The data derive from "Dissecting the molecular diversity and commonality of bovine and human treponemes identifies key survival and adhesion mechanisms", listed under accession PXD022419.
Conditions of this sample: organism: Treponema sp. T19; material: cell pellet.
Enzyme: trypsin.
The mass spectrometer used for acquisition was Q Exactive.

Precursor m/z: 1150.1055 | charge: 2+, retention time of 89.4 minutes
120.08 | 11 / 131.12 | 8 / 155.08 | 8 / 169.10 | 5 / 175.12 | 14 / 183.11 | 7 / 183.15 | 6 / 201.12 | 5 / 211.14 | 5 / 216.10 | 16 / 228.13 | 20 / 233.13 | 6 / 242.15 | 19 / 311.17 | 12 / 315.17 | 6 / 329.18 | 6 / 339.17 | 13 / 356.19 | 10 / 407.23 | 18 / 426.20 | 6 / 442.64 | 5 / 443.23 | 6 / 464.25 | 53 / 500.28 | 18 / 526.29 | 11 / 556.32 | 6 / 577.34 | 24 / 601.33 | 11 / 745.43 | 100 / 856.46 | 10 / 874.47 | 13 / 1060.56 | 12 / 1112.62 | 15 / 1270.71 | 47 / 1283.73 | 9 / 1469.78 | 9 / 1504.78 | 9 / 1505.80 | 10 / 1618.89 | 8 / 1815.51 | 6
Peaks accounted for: nothing assigned
Call: unassigned